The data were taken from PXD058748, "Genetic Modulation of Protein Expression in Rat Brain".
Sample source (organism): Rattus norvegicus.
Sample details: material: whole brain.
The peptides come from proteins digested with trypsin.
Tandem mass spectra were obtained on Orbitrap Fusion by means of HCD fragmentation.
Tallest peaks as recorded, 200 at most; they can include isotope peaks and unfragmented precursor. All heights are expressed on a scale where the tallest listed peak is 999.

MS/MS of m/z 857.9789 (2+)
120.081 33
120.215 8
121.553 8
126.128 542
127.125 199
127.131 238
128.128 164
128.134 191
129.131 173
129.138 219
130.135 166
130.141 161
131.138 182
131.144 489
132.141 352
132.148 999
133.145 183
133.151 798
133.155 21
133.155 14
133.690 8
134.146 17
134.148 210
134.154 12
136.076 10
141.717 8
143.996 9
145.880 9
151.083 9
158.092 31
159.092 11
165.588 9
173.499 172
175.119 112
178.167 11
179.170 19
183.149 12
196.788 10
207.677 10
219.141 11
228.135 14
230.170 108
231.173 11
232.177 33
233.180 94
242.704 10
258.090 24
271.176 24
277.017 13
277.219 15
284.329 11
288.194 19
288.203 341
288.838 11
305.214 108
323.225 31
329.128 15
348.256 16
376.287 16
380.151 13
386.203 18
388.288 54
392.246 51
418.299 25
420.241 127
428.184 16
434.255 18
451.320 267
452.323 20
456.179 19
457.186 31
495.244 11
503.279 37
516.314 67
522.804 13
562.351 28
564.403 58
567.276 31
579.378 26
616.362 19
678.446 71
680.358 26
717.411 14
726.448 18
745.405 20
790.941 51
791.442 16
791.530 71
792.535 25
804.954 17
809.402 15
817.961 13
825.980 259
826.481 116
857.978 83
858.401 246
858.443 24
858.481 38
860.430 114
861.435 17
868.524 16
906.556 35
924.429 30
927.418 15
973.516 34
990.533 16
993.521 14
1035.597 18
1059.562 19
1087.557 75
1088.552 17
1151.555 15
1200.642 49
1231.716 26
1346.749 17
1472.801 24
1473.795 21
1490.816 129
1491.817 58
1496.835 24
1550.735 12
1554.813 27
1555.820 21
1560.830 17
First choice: [+304.2071]-DM[+15.9949]LEDLNIK[+304.2071]
Confidence: 0.99
Other candidates: none in contention
Mods: a TMTpro tag on the N-terminus, oxidation on M2 and a TMTpro tag on K9
Molecular formula: C62[13C]14H129N13[15N]4O24S
Theoretical neutral mass: 1713.9468 Da
Mass error: -2.1 ppm
Backbone bonds with an ion: 8 of 8
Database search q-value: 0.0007
Source protein: Corticosteroid-binding globulin (Serpina6, P31211)
Organism: Rattus norvegicus
Measured neutral mass: 1713.943 Da
Interpreted peaks: 451.32 = y1, 564.40 = y2, 678.45 = y3, 791.53 = y4, 906.56 = y5, 1035.60 = y6, 420.24 = b1, 567.28 = b2, 680.36 = b3, 809.40 = b4, 924.43 = b5, 1151.56 = b7, 1231.72 = y8-CH4SO, 503.28 = b2-CH4SO, 616.36 = b3-CH4SO, 745.41 = b4-CH4SO, 860.43 = b5-CH4SO, 973.52 = b6-CH4SO, 1087.56 = b7-CH4SO, 1200.64 = b8-CH4SO, 392.25 = a1, 825.98 = precursor-CH4SO^2+, 857.98 = precursor^2+, 305.21 = tag ion, 126.13 = tag reporter, 127.13 = tag reporter, 127.13 = tag reporter, 128.13 = tag reporter, 128.13 = tag reporter, 129.13 = tag reporter, 129.14 = tag reporter, 130.14 = tag reporter, 130.14 = tag reporter, 131.14 = tag reporter, 131.14 = tag reporter, 132.14 = tag reporter, 132.15 = tag reporter, 133.15 = tag reporter, 133.15 = tag reporter, 133.16 = tag reporter, 133.16 = tag reporter, 134.15 = tag reporter, 134.15 = tag reporter, 134.15 = tag reporter, 452.32 = y1 13C, 792.54 = y4 13C, 826.48 = precursor-CH4SO^2+ 13C, 858.48 = precursor^2+ 13C, 861.44 = b5-CH4SO 13C, 1088.55 = b7-CH4SO 13C